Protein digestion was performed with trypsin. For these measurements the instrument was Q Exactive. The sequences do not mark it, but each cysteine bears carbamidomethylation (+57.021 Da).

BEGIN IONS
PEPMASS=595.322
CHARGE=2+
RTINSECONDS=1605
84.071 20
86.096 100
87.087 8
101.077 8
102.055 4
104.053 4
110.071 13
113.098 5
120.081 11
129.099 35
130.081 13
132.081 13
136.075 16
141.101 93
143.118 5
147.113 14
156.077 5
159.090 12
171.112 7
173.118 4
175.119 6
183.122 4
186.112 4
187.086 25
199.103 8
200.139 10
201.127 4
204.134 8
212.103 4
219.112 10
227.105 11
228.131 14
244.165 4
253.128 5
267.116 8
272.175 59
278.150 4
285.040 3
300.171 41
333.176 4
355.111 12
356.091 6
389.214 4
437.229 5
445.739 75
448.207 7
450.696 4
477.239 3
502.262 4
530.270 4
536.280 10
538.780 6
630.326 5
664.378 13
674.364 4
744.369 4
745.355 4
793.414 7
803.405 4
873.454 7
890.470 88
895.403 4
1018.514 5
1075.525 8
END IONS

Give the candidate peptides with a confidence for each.
LWPEKFQNK
Match probability: 0.99

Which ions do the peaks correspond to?
y1 at 147.113, y3 at 389.214, y4 at 536.280, y5 at 664.378, y6 at 793.414, y7 at 890.470, y7²⁺ at 445.739, y8²⁺ at 538.780, b2 at 300.171, y7-NH3²⁺ at 437.229, y8-NH3²⁺ at 530.270, a2 at 272.175, internal PEKF at 502.262, internal PEKFQ at 630.326, internal PEKFQN at 744.369, immonium L/I at 86.096, immonium E at 102.055, immonium F at 120.081, immonium W at 159.090

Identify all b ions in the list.
b2.

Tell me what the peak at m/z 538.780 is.
Peak at m/z 538.780, assigned y8²⁺: the last 8 residues (WPEKFQNK), charge 2+.